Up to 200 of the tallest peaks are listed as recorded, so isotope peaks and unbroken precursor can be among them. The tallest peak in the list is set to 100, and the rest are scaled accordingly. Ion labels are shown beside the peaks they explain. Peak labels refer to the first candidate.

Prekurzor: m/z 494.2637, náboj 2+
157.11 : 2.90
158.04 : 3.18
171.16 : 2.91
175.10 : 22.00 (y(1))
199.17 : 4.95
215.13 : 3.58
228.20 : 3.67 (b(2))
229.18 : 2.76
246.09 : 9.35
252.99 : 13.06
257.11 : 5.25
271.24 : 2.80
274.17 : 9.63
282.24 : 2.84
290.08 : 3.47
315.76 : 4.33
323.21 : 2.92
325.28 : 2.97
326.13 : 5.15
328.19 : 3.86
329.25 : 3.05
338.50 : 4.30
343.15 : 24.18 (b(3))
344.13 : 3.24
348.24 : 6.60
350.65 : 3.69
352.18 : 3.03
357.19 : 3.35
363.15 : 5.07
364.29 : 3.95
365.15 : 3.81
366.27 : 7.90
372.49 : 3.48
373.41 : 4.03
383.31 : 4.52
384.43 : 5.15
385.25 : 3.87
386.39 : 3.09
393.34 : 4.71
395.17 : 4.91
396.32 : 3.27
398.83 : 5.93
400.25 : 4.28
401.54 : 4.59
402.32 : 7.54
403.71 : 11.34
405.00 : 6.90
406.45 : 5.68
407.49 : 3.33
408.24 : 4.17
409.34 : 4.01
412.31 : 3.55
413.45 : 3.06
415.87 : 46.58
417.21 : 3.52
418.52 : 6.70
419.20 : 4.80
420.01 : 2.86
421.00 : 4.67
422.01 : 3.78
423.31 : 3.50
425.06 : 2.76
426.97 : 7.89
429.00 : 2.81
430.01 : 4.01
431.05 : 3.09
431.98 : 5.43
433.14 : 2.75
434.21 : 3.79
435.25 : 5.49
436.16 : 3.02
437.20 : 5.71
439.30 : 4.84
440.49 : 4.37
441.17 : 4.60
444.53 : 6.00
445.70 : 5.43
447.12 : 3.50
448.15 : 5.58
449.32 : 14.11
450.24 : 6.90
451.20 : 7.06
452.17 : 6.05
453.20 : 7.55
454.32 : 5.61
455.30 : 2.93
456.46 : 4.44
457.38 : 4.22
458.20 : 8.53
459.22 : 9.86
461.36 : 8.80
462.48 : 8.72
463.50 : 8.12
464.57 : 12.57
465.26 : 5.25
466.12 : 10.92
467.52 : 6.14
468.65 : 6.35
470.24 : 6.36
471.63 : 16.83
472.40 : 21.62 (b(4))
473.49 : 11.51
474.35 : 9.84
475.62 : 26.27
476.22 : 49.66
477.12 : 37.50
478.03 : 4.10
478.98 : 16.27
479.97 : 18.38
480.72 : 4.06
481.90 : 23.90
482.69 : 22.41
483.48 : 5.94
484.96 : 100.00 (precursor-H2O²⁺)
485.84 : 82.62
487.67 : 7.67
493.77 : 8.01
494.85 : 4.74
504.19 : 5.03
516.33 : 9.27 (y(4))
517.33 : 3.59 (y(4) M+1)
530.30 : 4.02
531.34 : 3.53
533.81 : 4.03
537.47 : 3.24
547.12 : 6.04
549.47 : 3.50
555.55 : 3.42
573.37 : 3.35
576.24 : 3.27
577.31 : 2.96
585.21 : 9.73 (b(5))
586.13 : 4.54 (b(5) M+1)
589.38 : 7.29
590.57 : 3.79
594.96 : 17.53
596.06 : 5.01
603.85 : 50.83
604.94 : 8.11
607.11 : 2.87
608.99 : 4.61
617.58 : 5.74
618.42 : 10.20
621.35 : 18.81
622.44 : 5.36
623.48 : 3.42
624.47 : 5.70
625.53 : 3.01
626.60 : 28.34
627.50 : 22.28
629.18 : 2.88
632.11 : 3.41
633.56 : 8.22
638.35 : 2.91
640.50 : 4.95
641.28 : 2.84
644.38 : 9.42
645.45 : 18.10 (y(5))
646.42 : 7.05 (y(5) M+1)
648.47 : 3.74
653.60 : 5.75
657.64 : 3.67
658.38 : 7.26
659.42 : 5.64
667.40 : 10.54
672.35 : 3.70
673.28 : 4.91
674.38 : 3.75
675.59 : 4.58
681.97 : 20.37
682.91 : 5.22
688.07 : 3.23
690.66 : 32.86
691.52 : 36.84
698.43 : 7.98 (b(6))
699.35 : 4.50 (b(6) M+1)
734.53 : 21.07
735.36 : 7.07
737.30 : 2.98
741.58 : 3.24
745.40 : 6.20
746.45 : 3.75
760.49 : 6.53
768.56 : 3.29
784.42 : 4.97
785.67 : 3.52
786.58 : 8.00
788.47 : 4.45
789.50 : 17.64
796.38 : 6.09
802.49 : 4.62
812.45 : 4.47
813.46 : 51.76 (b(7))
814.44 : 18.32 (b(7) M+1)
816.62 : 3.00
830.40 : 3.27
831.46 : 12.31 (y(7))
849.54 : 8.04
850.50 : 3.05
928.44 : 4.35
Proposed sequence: RADELLDR
Estimated confidence: 99%
Chemical formula: C40H70N14O15
Calculated mass: 986.5145 Da
Backbone bonds with an ion: 7 of 7
Neutral mass: 986.513 Da
Residues the ladder does not order: none

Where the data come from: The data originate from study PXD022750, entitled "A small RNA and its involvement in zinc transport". The material is from Haloferax volcanii. The sample: strain: H66; genotype: wild type; material: cells; extract: cytosolic fraction; medium: Hv-Ca medium with uracil; time: exponential phase (OD650 0.6-0.74). The peptides come from proteins digested with trypsin. Fragmentation was carried out by CID, with LTQ Orbitrap Velos as the instrument. MS2 resolution: low (0.5 m/z tolerance).